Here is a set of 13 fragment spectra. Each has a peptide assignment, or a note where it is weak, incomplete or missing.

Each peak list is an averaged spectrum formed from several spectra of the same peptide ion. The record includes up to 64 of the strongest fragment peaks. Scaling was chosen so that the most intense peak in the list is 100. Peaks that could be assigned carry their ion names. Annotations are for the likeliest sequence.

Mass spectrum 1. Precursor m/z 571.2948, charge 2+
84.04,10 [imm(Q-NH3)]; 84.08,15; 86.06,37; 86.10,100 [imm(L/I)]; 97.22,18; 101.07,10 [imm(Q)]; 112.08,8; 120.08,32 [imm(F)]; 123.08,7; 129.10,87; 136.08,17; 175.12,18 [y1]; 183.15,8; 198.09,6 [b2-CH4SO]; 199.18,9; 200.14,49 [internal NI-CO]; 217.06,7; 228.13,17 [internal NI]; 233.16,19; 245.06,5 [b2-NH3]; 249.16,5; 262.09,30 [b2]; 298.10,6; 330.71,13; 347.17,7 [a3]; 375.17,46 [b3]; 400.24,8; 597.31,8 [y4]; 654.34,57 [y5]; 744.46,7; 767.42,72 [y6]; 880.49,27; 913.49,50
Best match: M[Oxidation]NILGFFQR
Posterior probability: 99%
Other contenders: none
Monoisotopic mass: 1140.5750 Da
Protein's organism: Escherichia coli

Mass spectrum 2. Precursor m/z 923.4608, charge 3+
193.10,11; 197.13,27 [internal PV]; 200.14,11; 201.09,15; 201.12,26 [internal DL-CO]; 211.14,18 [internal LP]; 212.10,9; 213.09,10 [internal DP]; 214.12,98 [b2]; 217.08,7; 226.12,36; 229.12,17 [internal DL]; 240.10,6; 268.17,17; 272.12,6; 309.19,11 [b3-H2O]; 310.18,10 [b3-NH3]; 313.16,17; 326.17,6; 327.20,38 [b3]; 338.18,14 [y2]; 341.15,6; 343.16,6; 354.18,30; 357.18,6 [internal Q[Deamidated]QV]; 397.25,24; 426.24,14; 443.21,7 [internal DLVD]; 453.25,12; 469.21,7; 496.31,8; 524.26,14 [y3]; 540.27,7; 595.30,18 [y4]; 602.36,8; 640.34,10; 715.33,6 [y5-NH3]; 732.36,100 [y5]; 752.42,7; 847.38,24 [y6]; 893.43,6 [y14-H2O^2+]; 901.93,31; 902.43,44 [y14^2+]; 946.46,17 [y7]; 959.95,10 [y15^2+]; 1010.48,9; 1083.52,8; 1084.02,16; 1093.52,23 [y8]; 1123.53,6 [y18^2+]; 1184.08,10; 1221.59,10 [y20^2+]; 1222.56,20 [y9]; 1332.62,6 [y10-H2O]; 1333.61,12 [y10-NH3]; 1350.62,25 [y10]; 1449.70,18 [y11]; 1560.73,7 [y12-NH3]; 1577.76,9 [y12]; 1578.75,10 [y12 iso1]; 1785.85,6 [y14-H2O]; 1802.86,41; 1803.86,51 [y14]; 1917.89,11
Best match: NVLPVDLVDPQ[Deamidated]QVQEFVDHAWYR
Posterior probability: 65%
Other contenders: NVLPVDLVDPQQ[Deamidated]VQEFVDHAWYR, probability 35%
Protein's organism: Escherichia coli

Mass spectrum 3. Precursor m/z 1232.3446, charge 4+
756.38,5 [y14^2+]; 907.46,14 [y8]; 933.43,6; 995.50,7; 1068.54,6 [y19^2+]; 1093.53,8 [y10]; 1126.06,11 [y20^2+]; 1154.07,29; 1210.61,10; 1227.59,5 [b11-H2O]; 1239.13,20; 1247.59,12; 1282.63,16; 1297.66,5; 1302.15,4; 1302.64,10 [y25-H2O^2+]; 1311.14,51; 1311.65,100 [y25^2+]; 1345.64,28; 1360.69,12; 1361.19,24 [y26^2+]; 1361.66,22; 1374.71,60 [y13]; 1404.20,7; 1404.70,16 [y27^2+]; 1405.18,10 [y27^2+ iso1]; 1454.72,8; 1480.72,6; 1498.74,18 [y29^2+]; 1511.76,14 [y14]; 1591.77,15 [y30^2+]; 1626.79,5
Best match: MSPLPTVEN[Deamidated]QFTPTTVWSTSVGSGIGN[Deamidated]FYSNLHPALADNVVYAADR
Posterior probability: 30%
Other contenders: MSPLPTVEN[Deamidated]QFTPTTVWSTSVGSGIGNFYSN[Deamidated]LHPALADNVVYAADR, probability 20%; MSPLPTVENQFTPTTVWSTSVGSGIGN[Deamidated]FYSN[Deamidated]LHPALADNVVYAADR, probability 10%

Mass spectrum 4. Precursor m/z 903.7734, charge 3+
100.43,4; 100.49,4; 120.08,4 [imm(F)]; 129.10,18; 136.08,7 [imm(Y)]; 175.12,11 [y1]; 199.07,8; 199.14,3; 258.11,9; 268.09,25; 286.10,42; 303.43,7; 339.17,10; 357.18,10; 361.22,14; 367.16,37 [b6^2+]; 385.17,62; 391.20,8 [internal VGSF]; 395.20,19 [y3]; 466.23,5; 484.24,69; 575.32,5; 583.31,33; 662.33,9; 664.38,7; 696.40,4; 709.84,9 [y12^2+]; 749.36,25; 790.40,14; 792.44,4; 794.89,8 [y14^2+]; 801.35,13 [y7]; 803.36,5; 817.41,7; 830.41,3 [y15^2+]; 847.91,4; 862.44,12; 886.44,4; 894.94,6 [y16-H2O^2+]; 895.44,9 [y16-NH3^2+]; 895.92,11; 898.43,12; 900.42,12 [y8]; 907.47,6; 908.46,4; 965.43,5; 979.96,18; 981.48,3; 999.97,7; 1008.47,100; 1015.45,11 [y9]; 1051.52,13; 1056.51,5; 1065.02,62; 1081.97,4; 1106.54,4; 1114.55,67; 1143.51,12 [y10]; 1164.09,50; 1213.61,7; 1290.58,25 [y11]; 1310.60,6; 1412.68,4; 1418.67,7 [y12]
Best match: N[Deamidated]SSWTRVAFAGLKFQDVGSFDYGR
Posterior probability: 90%
Other contenders: none
Monoisotopic mass: 2708.2983 Da

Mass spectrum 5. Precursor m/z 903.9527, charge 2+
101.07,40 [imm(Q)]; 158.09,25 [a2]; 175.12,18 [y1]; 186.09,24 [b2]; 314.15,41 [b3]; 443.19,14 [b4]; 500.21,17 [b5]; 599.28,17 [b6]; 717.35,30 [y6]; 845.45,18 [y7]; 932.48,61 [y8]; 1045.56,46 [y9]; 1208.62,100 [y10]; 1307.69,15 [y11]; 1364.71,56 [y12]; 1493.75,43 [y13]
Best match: NAQEGVYLSKGEQVER
Posterior probability: 99%
Other contenders: none
Monoisotopic mass: 1805.8908 Da
Protein's organism: Escherichia coli

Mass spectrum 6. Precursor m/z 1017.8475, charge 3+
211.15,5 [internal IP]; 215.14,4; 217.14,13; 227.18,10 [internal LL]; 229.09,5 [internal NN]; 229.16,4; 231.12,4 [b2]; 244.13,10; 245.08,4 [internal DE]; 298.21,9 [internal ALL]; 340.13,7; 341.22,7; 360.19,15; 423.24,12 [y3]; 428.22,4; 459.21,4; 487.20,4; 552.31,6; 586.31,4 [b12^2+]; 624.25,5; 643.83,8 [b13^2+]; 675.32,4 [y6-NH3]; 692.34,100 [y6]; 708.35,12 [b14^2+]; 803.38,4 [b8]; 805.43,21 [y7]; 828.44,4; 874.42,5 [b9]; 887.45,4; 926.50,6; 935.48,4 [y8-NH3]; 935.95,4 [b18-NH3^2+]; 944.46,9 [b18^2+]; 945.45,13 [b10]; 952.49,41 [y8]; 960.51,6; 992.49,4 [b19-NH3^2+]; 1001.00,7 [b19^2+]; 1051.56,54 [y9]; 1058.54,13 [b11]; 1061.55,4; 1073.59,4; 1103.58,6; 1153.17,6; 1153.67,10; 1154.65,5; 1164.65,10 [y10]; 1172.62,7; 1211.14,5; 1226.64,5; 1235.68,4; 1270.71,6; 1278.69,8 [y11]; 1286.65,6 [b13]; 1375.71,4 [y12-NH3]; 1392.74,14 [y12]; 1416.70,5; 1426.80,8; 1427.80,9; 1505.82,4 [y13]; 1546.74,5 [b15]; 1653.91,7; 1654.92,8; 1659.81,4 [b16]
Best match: MVGNSKADAALLDEMINNIVFIPGDFTR
Posterior probability: 99%
Other contenders: none
Monoisotopic mass: 3050.5205 Da

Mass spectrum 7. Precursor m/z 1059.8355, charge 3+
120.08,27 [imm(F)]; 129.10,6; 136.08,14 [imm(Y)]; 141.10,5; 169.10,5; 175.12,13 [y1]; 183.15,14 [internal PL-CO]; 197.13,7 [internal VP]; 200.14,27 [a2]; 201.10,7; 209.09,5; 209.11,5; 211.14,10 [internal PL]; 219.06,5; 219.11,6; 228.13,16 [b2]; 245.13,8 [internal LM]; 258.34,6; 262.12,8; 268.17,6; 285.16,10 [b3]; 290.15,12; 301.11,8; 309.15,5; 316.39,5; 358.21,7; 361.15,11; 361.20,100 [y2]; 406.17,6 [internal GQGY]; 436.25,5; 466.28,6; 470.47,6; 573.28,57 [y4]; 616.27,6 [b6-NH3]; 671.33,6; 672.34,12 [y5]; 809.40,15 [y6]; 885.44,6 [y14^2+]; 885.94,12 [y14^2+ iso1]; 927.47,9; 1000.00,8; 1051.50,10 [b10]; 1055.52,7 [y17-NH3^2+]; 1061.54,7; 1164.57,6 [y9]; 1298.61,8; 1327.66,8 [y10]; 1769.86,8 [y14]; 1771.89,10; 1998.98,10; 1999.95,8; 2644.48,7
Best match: NLGQGYVN[Deamidated]FGEPMPLMTYLNQHVPDWR
Posterior probability: 90%
Other contenders: none
Monoisotopic mass: 3176.4848 Da
Protein's organism: Escherichia coli

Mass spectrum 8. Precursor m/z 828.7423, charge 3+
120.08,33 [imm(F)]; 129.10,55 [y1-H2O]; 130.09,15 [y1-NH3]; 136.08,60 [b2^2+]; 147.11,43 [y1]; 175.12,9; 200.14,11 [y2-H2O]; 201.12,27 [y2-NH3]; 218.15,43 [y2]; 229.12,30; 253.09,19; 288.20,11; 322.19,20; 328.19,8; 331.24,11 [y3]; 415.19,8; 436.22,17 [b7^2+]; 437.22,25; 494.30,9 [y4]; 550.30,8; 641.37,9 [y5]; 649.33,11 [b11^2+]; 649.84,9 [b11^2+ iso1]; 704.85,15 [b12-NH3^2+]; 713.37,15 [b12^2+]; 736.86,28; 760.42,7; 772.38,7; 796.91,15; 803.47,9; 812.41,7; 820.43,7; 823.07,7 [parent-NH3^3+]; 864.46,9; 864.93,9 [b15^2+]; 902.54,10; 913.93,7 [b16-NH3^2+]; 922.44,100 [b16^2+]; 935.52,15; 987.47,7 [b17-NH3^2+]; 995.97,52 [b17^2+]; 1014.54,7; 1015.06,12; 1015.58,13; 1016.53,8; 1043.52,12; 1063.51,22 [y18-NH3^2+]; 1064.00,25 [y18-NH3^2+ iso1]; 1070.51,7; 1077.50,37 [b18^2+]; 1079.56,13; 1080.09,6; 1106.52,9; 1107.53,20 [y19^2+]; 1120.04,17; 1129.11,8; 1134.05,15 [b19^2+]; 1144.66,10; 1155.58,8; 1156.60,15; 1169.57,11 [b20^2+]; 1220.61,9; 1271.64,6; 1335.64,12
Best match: NRANQMRPMVVQSSEDFYLAK
Posterior probability: 99%
Other contenders: none
Monoisotopic mass: 2483.2049 Da
Protein's organism: Escherichia coli

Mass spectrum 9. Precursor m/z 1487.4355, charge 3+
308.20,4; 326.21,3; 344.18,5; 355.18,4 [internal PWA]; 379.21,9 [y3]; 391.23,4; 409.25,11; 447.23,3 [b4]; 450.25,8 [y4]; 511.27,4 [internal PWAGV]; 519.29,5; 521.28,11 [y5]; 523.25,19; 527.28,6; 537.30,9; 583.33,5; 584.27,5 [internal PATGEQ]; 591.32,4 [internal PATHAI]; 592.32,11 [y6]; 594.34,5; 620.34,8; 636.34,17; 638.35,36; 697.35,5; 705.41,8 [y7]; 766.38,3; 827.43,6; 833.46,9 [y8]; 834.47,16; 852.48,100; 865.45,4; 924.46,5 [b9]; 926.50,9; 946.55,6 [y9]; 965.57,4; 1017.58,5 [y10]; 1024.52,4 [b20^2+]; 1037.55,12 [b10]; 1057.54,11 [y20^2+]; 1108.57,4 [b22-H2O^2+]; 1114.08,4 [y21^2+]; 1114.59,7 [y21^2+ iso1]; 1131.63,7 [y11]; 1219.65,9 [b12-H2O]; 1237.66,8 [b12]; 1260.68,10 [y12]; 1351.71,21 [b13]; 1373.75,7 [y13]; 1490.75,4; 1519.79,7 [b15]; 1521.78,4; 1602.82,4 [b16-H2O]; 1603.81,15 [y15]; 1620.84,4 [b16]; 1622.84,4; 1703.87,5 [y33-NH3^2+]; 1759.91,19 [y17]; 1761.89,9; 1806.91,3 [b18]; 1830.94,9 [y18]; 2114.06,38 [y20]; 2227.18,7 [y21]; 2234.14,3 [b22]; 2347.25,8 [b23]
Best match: MTITPATHAISINPATGEQLSVLPWAGVDDIENALQLAAAGFR
Posterior probability: 99%
Other contenders: none
Monoisotopic mass: 4459.2846 Da

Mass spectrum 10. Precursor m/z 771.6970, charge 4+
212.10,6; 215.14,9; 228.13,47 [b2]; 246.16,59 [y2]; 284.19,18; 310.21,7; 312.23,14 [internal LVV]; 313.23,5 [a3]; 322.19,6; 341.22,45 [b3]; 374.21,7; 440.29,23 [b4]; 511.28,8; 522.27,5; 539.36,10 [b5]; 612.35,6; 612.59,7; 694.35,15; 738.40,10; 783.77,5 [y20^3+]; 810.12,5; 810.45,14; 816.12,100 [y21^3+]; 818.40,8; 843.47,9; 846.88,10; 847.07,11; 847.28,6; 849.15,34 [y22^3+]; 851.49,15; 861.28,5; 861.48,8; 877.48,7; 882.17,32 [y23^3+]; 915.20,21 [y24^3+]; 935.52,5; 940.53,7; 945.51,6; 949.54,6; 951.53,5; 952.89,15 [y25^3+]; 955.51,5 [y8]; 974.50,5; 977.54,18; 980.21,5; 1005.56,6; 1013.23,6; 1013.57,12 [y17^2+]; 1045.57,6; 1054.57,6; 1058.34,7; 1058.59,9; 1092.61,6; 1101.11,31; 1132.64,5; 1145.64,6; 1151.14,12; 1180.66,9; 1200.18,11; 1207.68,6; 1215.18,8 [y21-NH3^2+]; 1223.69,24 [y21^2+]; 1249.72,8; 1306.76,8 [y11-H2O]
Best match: NILVVVPSHVFGEVLRQIKPLMRPDAR
Posterior probability: 90%
Other contenders: none
Monoisotopic mass: 3082.7590 Da
Protein's organism: Escherichia coli

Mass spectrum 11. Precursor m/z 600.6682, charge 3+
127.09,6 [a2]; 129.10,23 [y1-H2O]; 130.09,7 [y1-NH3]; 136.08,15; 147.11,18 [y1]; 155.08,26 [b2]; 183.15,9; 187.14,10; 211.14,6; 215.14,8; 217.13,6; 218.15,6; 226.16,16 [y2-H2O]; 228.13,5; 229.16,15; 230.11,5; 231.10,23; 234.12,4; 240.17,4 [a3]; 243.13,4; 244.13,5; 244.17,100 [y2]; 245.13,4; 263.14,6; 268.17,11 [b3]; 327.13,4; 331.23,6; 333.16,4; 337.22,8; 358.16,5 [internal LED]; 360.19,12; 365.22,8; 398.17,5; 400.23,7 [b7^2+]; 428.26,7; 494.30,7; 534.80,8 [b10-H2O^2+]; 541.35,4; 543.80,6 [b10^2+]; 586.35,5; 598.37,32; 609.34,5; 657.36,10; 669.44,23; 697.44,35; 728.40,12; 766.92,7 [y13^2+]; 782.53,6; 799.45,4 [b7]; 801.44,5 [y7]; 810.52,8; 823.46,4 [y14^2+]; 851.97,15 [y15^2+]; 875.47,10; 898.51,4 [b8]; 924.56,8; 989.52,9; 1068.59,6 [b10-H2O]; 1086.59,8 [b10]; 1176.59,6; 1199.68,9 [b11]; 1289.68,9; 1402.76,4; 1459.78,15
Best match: PGILFRDVTSLLEDPK
Posterior probability: 99%
Other contenders: none
Monoisotopic mass: 1798.9829 Da
Protein's organism: Escherichia coli

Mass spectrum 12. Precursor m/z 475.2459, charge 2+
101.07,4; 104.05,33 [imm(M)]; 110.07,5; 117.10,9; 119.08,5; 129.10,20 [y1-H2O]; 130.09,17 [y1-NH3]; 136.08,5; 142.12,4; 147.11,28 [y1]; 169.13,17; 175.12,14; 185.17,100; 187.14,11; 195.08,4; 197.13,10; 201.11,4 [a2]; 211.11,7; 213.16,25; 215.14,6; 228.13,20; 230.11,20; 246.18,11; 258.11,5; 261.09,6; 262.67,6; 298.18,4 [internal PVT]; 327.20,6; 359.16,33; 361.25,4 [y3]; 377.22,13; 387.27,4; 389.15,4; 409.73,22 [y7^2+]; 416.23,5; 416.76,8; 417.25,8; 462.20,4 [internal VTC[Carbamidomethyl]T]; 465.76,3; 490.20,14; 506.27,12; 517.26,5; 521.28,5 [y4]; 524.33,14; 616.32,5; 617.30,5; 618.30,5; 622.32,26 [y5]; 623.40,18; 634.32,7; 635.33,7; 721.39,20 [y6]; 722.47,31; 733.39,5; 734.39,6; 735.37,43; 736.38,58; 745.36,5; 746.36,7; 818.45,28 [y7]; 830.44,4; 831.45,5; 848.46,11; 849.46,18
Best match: MPVTC[Carbamidomethyl]TLK
Posterior probability: 99%
Other contenders: none
Monoisotopic mass: 948.4773 Da

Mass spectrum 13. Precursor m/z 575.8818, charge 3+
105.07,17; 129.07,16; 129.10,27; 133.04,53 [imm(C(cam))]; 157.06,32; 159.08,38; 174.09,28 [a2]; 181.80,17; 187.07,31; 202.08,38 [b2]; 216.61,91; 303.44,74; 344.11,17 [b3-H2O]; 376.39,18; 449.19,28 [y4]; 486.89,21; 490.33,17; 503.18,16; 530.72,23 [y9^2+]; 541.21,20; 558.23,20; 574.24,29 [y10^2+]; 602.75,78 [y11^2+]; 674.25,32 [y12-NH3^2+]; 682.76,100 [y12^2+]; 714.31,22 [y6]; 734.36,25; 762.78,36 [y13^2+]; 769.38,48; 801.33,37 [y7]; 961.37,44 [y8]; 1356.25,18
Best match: NSC[Carbamidomethyl]C[Carbamidomethyl]GSVC[Carbamidomethyl]SHQGC[Carbamidomethyl]GR
Posterior probability: 99%
Other contenders: none
Monoisotopic mass: 1724.6236 Da

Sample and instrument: This one is from Escherichia coli. Peptide fragmentation: HCD.